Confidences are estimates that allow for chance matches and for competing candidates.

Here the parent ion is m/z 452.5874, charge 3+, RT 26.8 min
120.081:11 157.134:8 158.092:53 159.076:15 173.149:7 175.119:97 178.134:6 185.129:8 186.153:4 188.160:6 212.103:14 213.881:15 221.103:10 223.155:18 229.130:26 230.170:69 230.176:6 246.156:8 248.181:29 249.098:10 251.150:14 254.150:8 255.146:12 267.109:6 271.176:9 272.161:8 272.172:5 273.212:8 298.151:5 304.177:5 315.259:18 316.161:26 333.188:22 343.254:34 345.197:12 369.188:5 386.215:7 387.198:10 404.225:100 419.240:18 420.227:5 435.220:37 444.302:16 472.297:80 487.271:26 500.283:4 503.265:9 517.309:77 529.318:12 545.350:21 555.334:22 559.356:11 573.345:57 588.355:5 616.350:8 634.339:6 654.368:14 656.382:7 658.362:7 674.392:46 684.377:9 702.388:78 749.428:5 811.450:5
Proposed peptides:
1. (+229.16)-LETEHLASAR 99%
Calculated mass: 1354.7408 Da; Cleavages seen: 9 of 9; Source protein: Ciliary rootlet coiled-coil protein 2 (Crocc2, F6XLV1); Protein positions: 1478-1487; Precursor neutral mass: 1354.740 Da; Residues the ladder does not order: none
Fragment matches:
ion	m/z
y4	404.225
y1	175.119
b2	472.297
b4	702.388
y5	517.309
cleaved tag	230.170
b3	573.345
y1-NH3	158.092
a4	674.392
b1	343.254
y2-NH3	229.130
y3-NH3	316.161
y3	333.188
b3-H2O	555.334
a3	545.350
a1	315.259
HL-CO internal	223.155
a2	444.302
AS internal	159.076
y6	654.368
HL internal	251.150
EH-H2O internal	249.098
y4-NH3	387.198
b4-H2O	684.377
LA internal	185.129
y2	246.156
LAS-H2O internal	254.150
LAS internal	272.161
LA-CO internal	157.134
y4-H2O	386.215
EH internal	267.109
b5++	420.227
y5-NH3	500.283

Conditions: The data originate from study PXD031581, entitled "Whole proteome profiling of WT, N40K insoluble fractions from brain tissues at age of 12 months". Sample source (organism): Mus musculus. Conditions of this sample: run type: fraction series; material: hippocampus; time: 12 months of age; extract: RIPA-insoluble fraction (8 M urea, 2% SDS); tmt mix: wild type and N40K transgenic; fraction: 33. Proteins were subjected to digestion with trypsin. Instrument and fragmentation method: Q Exactive HF, HCD.